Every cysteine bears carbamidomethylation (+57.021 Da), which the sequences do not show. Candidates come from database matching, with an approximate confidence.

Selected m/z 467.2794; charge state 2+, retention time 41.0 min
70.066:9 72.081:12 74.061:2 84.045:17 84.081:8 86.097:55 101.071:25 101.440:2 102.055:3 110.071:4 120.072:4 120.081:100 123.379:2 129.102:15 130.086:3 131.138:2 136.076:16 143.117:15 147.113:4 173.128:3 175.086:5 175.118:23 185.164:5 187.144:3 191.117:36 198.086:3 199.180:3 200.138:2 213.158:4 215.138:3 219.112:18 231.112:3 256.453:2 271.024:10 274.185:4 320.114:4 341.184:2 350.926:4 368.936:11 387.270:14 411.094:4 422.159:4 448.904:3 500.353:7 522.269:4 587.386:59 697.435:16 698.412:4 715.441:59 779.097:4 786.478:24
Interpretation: FAQSILVR
Posterior probability: 0.99
Modifications: none | Formula: C43H72N12O11 | Calculated monoisotopic mass: 932.5444 Da | Explained intensity: 75% | Backbone bonds with an ion: 7 of 7 | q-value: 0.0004 | Source protein: pyruvate, phosphate dikinase (GSPATT00012163001, A0D0P4) | Position in protein: 299-306
Interpreted peaks:
imm(V)	72.081
imm(Q-NH3)	84.045
imm(L/I)	86.097
imm(Q)	101.071
imm(F)	120.081
y1	175.118
LV-CO internal	185.164
a2	191.117
LV internal	213.158
b2	219.112
y2	274.185
y3	387.270
y4	500.353
y5	587.386
y6-H2O	697.435
y6-NH3	698.412
y6	715.441
y7	786.478

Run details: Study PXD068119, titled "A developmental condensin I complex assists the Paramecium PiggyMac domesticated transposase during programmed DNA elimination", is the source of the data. In terms of species, the sample is from Paramecium tetraurelia. The peptides come from proteins digested with trypsin. These spectra were measured on timsTOF Pro 2.